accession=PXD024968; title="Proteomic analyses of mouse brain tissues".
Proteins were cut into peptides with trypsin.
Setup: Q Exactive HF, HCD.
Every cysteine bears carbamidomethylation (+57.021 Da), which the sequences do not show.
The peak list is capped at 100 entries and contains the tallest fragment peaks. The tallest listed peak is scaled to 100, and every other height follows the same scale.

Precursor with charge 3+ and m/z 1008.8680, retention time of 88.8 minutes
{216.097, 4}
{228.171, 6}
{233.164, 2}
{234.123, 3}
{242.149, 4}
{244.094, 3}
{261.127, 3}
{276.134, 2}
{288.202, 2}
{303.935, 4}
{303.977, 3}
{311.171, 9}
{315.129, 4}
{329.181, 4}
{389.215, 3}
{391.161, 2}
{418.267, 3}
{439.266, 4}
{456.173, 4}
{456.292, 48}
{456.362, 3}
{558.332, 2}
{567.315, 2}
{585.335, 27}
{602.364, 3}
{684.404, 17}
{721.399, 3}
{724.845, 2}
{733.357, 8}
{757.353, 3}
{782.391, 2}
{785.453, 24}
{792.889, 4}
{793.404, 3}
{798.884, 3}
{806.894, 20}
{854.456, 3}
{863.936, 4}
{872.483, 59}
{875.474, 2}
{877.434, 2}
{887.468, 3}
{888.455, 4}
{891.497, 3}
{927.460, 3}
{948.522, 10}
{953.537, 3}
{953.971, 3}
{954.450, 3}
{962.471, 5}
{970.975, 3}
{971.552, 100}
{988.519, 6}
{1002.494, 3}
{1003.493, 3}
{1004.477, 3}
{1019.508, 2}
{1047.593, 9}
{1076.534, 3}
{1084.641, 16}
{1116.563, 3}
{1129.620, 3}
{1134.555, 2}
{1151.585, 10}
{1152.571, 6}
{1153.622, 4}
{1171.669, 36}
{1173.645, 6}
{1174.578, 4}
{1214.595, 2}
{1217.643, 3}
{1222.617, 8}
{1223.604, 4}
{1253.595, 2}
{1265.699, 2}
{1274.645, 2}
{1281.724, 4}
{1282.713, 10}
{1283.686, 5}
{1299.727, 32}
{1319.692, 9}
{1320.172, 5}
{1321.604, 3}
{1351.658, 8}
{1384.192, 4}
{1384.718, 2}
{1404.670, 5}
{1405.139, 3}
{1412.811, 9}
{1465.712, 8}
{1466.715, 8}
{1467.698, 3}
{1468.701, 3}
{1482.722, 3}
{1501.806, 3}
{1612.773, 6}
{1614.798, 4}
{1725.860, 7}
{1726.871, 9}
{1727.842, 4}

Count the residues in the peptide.
It contains 27 residues.

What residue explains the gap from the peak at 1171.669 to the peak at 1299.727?
The gap amounts to 128.058; the matching residue is glutamine (Q) at residue mass 128.059.

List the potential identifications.
  VKVFQSNANYAENFIQSIVSTVEPALR, confident, 99%

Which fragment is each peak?
216.097: int(QS)
228.171: b2
242.149: int(IQ)
244.094: int(EN)
276.134: int(FQ)
288.202: y2
311.171: int(IQS-H2O)
315.129: int(AEN)
329.181: int(IQS)
389.215: int(FIQ)
391.161: int(ENF)
439.266: y4-NH3
456.292: y4
585.335: y5
602.364: b5
684.404: y6
724.845: b13-NH3++
733.357: b13++
785.453: y7
806.894: b14++
872.483: y8
927.460: b16++
953.537: y9-H2O
962.471: b17-NH3++
970.975: b17++
971.552: y9
988.519: b9
1084.641: y10
1134.555: b10-NH3
1151.585: b10
1171.669: y11
1222.617: b11
1281.724: y12-H2O
1299.727: y12
1351.658: b12
1412.811: y13
1465.712: b13
1466.715: b13 M+1
1612.773: b14
1725.860: b15
1726.871: b15 M+1

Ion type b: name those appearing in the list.
b2, b5, b9, b10, b11, b12, b13, b14, b15, b16 and b17.